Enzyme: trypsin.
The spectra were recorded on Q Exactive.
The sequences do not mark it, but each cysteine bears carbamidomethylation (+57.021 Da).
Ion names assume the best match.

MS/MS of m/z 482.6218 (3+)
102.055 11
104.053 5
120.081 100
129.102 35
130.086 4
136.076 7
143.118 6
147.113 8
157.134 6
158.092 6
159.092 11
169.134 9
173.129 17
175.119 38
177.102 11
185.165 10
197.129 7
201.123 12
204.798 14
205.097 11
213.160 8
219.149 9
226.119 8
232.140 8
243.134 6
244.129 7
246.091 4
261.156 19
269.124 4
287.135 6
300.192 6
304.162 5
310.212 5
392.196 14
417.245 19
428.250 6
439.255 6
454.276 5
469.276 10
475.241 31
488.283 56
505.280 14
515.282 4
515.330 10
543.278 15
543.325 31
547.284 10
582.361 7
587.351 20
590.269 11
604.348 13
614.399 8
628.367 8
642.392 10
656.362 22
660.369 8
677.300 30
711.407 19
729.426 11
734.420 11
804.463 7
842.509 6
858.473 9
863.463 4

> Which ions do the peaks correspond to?
147.11: y1 +K, 261.16: y2 +N, 392.20: y3 +M, 505.28: y4 +L, 604.35: y5 +V, 804.46: y7 +SL, 543.33: b5, 642.39: b6 +V, 729.43: b7 +S, 842.51: b8 +L, 129.10: y1-H2O, 130.09: y1-NH3, 244.13: y2-NH3, 454.28: b4-H2O, 711.41: b7-H2O, 515.33: a5, 614.40: a6, 300.19: int. VSL, 104.05: imm. M

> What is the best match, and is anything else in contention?
RITTAVSLVLMNK
Confidence: very high, 99%
Close rivals: none close

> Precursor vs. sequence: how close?
A theoretical m/z of 482.6218 puts the error at 0.0 ppm.

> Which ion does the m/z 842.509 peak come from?
m/z 842.509 represents b8, namely the first 8 residues (RITTAVSL), charge 1+.

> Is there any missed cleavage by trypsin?
Yes, 1; the enzyme did not cut after R1.

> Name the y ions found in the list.
y1, y2, y3, y4, y5 and y7.